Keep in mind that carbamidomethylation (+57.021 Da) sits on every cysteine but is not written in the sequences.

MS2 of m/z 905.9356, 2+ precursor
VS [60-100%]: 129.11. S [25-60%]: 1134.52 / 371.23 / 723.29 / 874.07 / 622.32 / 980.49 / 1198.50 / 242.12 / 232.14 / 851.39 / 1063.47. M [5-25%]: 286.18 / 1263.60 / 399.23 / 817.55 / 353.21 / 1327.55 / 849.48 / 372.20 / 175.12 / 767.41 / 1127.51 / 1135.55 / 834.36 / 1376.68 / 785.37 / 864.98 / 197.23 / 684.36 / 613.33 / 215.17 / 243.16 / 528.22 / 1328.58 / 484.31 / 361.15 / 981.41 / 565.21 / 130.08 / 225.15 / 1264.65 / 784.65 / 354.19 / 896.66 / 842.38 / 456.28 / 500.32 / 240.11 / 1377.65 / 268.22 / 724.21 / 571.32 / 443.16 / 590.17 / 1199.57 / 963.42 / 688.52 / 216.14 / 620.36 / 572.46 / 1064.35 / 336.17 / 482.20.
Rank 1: LKELEAM(ox)EQTGGFEGR
Match probability: 99%
Elemental formula: C76H123N21O28S; Intensity explained: 50%; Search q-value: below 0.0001; Organism: Mycolicibacterium smegmatis; Neutral mass: 1809.857 Da
Peak identities: 175.12 is y1; 215.17 is y2-NH3; 225.15 is b2-NH3; 232.14 is y2; 242.12 is b2; 353.21 is b3-H2O; 361.15 is y3; 371.23 is b3; 372.20 is b3 isotope; 456.28 is a4; 484.31 is b4; 565.21 is y5; 613.33 is b5; 622.32 is y6; 684.36 is b6; 723.29 is y7; 724.21 is y7 isotope; 785.37 is y14^2; 834.36 is y8-NH3; 849.48 is y15^2; 851.39 is y8; 963.42 is y9-NH3; 980.49 is y9; 981.41 is y9 isotope; 1127.51 is y10; 1198.50 is y11; 1199.57 is y11 isotope; 1327.55 is y12; 1328.58 is y12 isotope

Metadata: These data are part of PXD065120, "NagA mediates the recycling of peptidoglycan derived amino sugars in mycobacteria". Biological source: Mycolicibacterium smegmatis. Conditions of this sample: material: whole cells; medium: Middlebrook 7H9; time: mid-exponential phase (OD600 0.8); genotype: nagA deletion mutant. The protease used was trypsin. Acquisition was done on Orbitrap Fusion. Low-resolution MS/MS; allow 0.5 m/z on fragment masses.